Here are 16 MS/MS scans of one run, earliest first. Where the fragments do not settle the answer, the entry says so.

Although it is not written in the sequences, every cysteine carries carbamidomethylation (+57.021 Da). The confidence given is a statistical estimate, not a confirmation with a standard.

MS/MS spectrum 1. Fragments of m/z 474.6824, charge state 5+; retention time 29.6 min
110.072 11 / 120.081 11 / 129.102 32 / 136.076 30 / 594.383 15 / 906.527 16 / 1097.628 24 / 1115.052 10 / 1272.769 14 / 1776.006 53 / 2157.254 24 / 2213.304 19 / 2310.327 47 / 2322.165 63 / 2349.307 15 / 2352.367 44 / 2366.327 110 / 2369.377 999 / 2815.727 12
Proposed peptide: RIAPRPASGPIRPIVRCPTVR
Confidence in the match: 0.60
Assigned peaks:
* 594.383 = b5
* 906.527 = b9
* 1097.628 = y9
* 1272.769 = b12
* 1776.006 = y16
* 2213.304 = y20
* 2369.377 = p

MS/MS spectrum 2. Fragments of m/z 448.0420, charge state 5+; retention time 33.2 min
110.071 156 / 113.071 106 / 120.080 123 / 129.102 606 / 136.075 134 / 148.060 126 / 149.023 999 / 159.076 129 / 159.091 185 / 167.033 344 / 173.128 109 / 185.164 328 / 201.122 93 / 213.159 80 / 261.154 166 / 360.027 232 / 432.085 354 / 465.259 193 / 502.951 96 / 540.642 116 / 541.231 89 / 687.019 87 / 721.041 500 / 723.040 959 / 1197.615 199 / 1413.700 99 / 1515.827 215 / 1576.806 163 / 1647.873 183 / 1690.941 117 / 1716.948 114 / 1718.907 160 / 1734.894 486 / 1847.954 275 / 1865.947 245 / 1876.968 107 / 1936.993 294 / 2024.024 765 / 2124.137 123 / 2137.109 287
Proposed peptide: VLSAADKGNVKAAWGKVGGHAAE
Confidence in the match: 0.90
Monoisotopic mass: 2235.1760 Da
Backbone bonds with an ion: 6 of 22
Residues the ladder does not order: A5-V17, G18-A22
Assigned peaks:
* 110.071 = immonium H
* 148.060 = y1
* 159.091 = immonium W
* 185.164 = a2
* 213.159 = b2
* 541.231 = y6
* 1847.954 = y19-H2O
* 1865.947 = y19
* 1936.993 = y20
* 2024.024 = y21
* 2137.109 = y22

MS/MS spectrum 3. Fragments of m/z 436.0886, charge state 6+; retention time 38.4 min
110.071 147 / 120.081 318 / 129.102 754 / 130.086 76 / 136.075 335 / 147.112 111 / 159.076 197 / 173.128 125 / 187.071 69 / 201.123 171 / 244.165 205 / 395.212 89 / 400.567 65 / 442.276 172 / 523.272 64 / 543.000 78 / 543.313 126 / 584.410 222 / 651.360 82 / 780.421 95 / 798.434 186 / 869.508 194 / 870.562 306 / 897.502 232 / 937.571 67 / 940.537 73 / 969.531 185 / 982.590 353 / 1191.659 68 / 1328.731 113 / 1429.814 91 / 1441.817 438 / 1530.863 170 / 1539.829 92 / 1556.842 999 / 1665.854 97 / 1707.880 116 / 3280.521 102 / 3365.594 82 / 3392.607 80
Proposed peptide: RTHQKFVIATSTKVDISDVKIPK
Confidence in the match: 0.90
Monoisotopic mass: 2610.4857 Da
Backbone bonds with an ion: 10 of 22
Residues the ladder does not order: R1-H3, I8-A9, S11-D18, V19-I21
Assigned peaks:
* 110.071 = immonium H
* 120.081 = immonium F
* 129.102 = y1-H2O
* 130.086 = y1-NH3
* 147.112 = y1
* 244.165 = y2
* 395.212 = b3
* 523.272 = b4
* 584.410 = y5
* 651.360 = b5
* 780.421 = b6-H2O
* 798.434 = b6
* 869.508 = a7
* 897.502 = b7
* 1429.814 = y13
* 1530.863 = y14

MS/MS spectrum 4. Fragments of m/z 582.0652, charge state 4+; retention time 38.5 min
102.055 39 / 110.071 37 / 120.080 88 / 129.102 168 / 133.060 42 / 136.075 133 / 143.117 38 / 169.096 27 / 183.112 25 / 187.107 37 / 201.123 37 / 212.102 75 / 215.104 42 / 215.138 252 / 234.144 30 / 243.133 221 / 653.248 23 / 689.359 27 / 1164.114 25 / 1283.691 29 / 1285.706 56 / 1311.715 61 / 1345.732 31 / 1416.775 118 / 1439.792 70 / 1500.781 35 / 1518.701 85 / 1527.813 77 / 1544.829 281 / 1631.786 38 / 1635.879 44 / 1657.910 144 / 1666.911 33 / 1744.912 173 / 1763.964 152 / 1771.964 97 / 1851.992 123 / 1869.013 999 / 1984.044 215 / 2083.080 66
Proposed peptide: LEVDPNIQAVRTQEKEQIKS
Confidence in the match: 0.90
Monoisotopic mass: 2324.2336 Da
Backbone bonds with an ion: 9 of 19
Residues the ladder does not order: L1-E2, V10-I18, K19-S20
Assigned peaks:
* 102.055 = immonium E
* 212.102 = int. PN
* 215.138 = a2
* 234.144 = y2
* 243.133 = b2
* 1345.732 = y11
* 1416.775 = y12
* 1527.813 = y13-NH3
* 1544.829 = y13
* 1657.910 = y14
* 1771.964 = y15
* 1851.992 = y16-NH3
* 1869.013 = y16
* 1984.044 = y17
* 2083.080 = y18

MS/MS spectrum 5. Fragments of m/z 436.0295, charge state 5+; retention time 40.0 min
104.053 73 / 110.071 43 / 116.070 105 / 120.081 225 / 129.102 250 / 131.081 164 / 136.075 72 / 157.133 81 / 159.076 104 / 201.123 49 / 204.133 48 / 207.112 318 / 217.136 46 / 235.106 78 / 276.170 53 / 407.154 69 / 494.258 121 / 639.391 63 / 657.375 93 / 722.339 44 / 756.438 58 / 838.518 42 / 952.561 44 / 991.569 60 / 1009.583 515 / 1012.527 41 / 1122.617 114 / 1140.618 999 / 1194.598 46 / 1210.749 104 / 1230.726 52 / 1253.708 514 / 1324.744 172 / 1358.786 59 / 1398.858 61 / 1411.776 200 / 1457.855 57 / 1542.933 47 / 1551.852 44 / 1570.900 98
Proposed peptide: SFGDLSSASAIMGNAKVKAHGK
Confidence in the match: 0.99
Monoisotopic mass: 2175.1106 Da
Backbone bonds with an ion: 11 of 21
Residues the ladder does not order: S1-F2, G3-D4, L5-A8, A15-K16, V17-H20, G21-K22
Assigned peaks:
* 104.053 = immonium M
* 110.071 = immonium H
* 120.081 = immonium F
* 129.102 = y1-H2O
* 131.081 = int. SA-CO
* 159.076 = int. SA
* 201.123 = int. LS
* 204.133 = y2
* 207.112 = a2
* 235.106 = b2
* 407.154 = b4
* 639.391 = y6
* 838.518 = y8
* 952.561 = y9
* 1009.583 = y10
* 1140.618 = y11
* 1253.708 = y12
* 1324.744 = y13
* 1411.776 = y14

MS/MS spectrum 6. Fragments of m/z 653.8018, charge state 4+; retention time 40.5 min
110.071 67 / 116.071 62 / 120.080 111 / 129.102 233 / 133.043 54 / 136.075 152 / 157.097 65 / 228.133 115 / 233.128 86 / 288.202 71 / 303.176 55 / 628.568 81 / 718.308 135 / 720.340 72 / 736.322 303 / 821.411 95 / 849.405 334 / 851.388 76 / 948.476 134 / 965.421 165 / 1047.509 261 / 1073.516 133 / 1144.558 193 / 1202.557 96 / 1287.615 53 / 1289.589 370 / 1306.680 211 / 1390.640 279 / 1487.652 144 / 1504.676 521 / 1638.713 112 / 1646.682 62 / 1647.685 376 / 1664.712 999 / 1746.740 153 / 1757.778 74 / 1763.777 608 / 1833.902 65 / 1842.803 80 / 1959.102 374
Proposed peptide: RFDESTIVCNTSEGGRWGQEQR
Confidence in the match: 0.90
Monoisotopic mass: 2611.1834 Da
Backbone bonds with an ion: 9 of 21
Residues the ladder does not order: R1-T6, G14-E20, Q21-R22
Assigned peaks:
* 120.080 = immonium F
* 133.043 = immonium C(cam)
* 303.176 = y2
* 718.308 = b6-H2O
* 736.322 = b6
* 821.411 = a7
* 849.405 = b7
* 948.476 = b8
* 1073.516 = y9
* 1202.557 = y10
* 1289.589 = y11
* 1390.640 = y12
* 1487.652 = y13-NH3
* 1504.676 = y13
* 1647.685 = y14-NH3
* 1664.712 = y14
* 1746.740 = y15-NH3
* 1763.777 = y15

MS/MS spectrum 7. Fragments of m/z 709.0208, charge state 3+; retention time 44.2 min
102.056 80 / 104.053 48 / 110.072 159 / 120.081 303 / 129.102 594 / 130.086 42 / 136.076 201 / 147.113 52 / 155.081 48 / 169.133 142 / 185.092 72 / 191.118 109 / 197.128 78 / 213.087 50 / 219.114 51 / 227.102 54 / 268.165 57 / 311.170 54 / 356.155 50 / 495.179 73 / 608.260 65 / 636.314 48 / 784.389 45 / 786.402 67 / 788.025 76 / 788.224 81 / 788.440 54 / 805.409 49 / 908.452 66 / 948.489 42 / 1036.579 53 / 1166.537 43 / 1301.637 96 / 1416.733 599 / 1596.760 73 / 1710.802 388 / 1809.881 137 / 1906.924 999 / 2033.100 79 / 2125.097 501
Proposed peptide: FAPVNVTTEVKSVEMHHEA
Confidence in the match: 0.90
Monoisotopic mass: 2124.0310 Da
Backbone bonds with an ion: 6 of 18
Residues the ladder does not order: F1-A2, V6-H16, E18-A19
Assigned peaks:
* 102.056 = immonium E
* 104.053 = immonium M
* 110.072 = immonium H
* 120.081 = immonium F
* 191.118 = a2
* 219.114 = b2
* 268.165 = int. APV
* 311.170 = int. PVN
* 356.155 = y3
* 636.314 = y17(3+)
* 1596.760 = y14
* 1710.802 = y15
* 1809.881 = y16
* 1906.924 = b17

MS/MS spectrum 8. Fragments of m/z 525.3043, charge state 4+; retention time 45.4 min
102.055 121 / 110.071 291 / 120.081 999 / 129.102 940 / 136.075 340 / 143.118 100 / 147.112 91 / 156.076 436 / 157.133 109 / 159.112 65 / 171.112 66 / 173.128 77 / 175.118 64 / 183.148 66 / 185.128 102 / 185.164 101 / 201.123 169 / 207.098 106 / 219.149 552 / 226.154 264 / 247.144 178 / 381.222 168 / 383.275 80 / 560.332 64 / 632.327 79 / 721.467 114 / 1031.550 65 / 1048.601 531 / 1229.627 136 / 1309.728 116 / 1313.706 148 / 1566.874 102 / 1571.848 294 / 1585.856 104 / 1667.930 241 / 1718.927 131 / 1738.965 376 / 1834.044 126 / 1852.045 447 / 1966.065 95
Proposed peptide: FVIATSTKVDISDVKIPKH
Confidence in the match: 0.90
Monoisotopic mass: 2097.1834 Da
Backbone bonds with an ion: 7 of 18
Residues the ladder does not order: F1-V2, S6-D13, V14-I16, P17-K18
Assigned peaks:
* 110.071 = immonium H
* 120.081 = immonium F
* 156.076 = y1
* 157.133 = int. IA-CO
* 173.128 = int. IS-CO
* 185.128 = int. IA
* 201.123 = int. IS
* 219.149 = a2
* 226.154 = int. PK
* 247.144 = b2
* 381.222 = y3
* 721.467 = y6
* 1566.874 = y14
* 1667.930 = y15
* 1738.965 = y16
* 1834.044 = y17-H2O
* 1852.045 = y17

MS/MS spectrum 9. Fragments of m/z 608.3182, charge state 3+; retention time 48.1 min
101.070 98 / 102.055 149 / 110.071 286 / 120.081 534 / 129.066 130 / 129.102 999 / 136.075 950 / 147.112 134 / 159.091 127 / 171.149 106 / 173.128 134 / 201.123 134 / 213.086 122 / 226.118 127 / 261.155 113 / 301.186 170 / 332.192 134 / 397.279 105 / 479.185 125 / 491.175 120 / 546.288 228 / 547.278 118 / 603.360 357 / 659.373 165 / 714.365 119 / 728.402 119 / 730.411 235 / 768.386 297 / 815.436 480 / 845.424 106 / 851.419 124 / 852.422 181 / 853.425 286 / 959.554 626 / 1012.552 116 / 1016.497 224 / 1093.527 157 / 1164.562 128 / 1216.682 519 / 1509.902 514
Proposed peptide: YVRLAPDYDALDVANK
Confidence in the match: 0.99
Monoisotopic mass: 1821.9261 Da
Backbone bonds with an ion: 9 of 15
Residues the ladder does not order: Y1-A5, P6-D7, D12-V13
Assigned peaks:
* 129.102 = y1-H2O
* 136.075 = immonium Y
* 147.112 = y1
* 261.155 = y2
* 332.192 = y3
* 491.175 = int. PDYD
* 546.288 = y5
* 603.360 = b5
* 659.373 = y6
* 730.411 = y7
* 815.436 = b7
* 845.424 = y8
* 1093.527 = b9
* 1164.562 = b10

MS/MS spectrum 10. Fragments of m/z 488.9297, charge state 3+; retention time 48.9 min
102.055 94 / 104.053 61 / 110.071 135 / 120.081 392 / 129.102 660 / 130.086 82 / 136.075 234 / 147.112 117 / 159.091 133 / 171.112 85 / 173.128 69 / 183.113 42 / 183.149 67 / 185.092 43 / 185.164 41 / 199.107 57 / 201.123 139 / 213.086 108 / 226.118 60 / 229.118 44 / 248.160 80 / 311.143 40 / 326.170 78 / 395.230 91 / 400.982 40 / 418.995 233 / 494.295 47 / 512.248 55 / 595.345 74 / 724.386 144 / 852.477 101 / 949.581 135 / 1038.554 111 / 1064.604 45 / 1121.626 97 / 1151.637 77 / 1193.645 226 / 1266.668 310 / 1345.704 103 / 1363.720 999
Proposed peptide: TPDLWKETVFTK
Confidence in the match: 0.99
Monoisotopic mass: 1463.7660 Da
Backbone bonds with an ion: 11 of 11
Residues the ladder does not order: none
Assigned peaks:
* 102.055 = immonium E
* 120.081 = immonium F
* 129.102 = y1-H2O
* 130.086 = y1-NH3
* 147.112 = y1
* 159.091 = immonium W
* 171.112 = a2
* 173.128 = int. TV-CO
* 183.113 = int. TV-H2O
* 185.092 = int. PD-CO
* 199.107 = b2
* 201.123 = int. TV
* 213.086 = int. PD
* 229.118 = int. DL
* 248.160 = y2
* 326.170 = int. PDL
* 395.230 = y3
* 494.295 = y4
* 512.248 = int. PDLW
* 595.345 = y5
* 724.386 = y6
* 852.477 = y7
* 1038.554 = y8
* 1151.637 = y9
* 1266.668 = y10
* 1345.704 = y11-H2O
* 1363.720 = y11

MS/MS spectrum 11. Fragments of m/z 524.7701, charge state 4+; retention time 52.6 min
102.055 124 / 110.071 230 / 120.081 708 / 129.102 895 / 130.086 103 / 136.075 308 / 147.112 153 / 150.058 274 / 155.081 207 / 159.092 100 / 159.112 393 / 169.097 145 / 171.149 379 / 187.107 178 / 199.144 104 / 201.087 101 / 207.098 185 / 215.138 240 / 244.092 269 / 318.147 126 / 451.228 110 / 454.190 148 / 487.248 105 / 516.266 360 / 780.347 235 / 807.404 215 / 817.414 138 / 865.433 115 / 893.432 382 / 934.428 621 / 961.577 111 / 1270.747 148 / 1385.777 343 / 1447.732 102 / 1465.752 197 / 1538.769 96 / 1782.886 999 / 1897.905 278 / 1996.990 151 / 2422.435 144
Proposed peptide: VVDPFSKKDWYDVKAPAM
Confidence in the match: 0.90
Monoisotopic mass: 2095.0448 Da
Backbone bonds with an ion: 6 of 17
Residues the ladder does not order: P4-F5, S6-A15, P16-A17
Assigned peaks:
* 120.081 = immonium F
* 136.075 = immonium Y
* 150.058 = y1
* 159.092 = immonium W
* 171.149 = a2
* 199.144 = b2
* 318.147 = y3
* 1538.769 = y13
* 1782.886 = y15
* 1897.905 = y16
* 1996.990 = y17

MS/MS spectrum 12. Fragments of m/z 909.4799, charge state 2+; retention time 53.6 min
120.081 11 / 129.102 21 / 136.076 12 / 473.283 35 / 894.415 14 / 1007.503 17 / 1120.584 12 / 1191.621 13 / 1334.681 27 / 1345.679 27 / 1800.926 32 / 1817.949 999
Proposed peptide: GIIAEVRAQYEDIANR
Confidence in the match: 0.60
Assigned peaks:
* 136.076 = immonium Y
* 473.283 = y4
* 1334.681 = y11
* 1345.679 = b12
* 1817.949 = p

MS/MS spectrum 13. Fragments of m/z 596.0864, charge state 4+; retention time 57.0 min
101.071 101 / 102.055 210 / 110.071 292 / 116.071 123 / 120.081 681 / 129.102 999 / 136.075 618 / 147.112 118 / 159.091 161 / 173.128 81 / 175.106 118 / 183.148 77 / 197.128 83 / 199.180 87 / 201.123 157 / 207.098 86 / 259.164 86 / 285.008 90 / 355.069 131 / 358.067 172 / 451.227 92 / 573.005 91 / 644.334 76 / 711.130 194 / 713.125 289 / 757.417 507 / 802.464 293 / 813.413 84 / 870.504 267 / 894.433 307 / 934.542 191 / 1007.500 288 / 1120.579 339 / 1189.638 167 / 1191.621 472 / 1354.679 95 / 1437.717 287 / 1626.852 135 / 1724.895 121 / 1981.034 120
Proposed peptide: NGQTREHALLAYTLGVKQLIVG
Confidence in the match: 0.90
Monoisotopic mass: 2380.3227 Da
Backbone bonds with an ion: 9 of 21
Residues the ladder does not order: N1-A8, T13-G15, K17-Q18, V21-G22
Assigned peaks:
* 101.071 = immonium Q
* 102.055 = immonium E
* 110.071 = immonium H
* 136.075 = immonium Y
* 175.106 = y2
* 451.227 = int. EHAL
* 813.413 = b15(2+)
* 894.433 = b8
* 1007.500 = b9
* 1120.579 = b10
* 1191.621 = b11
* 1354.679 = b12
* 1437.717 = b13-H2O
* 1724.895 = b16
* 1981.034 = b18

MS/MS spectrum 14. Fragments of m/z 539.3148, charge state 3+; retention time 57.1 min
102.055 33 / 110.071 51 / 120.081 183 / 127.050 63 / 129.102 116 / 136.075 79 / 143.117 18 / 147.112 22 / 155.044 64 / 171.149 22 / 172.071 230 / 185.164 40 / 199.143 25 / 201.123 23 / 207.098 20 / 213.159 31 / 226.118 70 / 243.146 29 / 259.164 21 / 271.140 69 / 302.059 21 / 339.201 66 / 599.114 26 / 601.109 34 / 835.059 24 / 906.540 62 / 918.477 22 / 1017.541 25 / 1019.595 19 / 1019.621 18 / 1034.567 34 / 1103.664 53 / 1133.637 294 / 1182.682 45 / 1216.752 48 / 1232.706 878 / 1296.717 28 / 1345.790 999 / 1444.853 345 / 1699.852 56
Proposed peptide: GNVLVVVLARRFGSE
Confidence in the match: 0.90
Monoisotopic mass: 1614.9206 Da
Backbone bonds with an ion: 5 of 14
Residues the ladder does not order: G1-N2, V7-E15
Assigned peaks:
* 102.055 = immonium E
* 120.081 = immonium F
* 155.044 = b2-NH3
* 171.149 = int. VV-CO
* 172.071 = b2
* 185.164 = int. VL-CO
* 199.143 = int. VV
* 213.159 = int. VL
* 243.146 = a3
* 271.140 = b3
* 918.477 = y8-NH3
* 1017.541 = y9-NH3
* 1034.567 = y9
* 1133.637 = y10
* 1232.706 = y11
* 1345.790 = y12
* 1444.853 = y13

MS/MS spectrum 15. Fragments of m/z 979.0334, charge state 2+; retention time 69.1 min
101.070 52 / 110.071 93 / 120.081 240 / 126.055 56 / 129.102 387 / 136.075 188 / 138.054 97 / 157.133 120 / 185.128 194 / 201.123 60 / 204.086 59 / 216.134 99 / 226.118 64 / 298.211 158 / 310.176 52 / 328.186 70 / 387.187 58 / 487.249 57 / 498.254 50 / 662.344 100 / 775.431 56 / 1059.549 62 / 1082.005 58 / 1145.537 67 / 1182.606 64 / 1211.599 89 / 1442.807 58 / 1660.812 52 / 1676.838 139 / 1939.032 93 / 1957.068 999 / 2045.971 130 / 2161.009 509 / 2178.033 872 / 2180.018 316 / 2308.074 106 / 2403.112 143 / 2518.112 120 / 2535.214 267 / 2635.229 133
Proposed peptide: ASLDKFLANVSTVLTSKY
Confidence in the match: 0.90
Monoisotopic mass: 1956.0568 Da
Backbone bonds with an ion: 6 of 17
Residues the ladder does not order: A1-D4, A8-L14, T15-S16, K17-Y18
Assigned peaks:
* 120.081 = immonium F
* 136.075 = immonium Y
* 310.176 = y2
* 387.187 = b4
* 498.254 = y4
* 662.344 = b6
* 775.431 = b7
* 1442.807 = y13
* 1957.068 = p

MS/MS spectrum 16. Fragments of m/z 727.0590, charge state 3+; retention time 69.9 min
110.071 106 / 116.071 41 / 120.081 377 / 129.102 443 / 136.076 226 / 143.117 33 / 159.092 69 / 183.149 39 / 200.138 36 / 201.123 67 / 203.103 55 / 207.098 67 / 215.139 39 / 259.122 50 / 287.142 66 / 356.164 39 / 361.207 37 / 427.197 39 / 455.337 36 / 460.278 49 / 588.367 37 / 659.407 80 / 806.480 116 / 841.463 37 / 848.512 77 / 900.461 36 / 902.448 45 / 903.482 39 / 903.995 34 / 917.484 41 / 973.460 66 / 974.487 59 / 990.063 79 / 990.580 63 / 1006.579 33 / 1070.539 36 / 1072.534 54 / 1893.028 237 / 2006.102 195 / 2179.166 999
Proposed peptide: [+42.0106]-MLSAEEKAAVTSLFAKVKVD
Confidence in the match: 0.99
Monoisotopic mass: 2178.1606 Da
Backbone bonds with an ion: 10 of 19
Residues the ladder does not order: S3-A9, S12-L13, K18-D20
Assigned peaks:
* 120.081 = immonium F
* 287.142 = b2
* 356.164 = b3-H2O
* 361.207 = y3
* 427.197 = b4-H2O
* 460.278 = y4
* 588.367 = y5
* 659.407 = y6
* 806.480 = y7
* 973.460 = b9
* 1006.579 = y9
* 1072.534 = b10
* 1893.028 = y18
* 2006.102 = y19
* 2179.166 = p

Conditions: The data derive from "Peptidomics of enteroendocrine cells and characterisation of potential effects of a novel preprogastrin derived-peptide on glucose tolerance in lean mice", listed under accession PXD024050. This sample is of Mus musculus origin. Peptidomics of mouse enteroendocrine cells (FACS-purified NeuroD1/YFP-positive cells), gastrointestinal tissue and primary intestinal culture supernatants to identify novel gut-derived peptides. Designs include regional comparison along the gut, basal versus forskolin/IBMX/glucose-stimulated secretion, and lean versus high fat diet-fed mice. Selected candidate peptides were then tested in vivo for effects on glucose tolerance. These are peptides measured without any protease digest. The spectra were recorded on Q Exactive.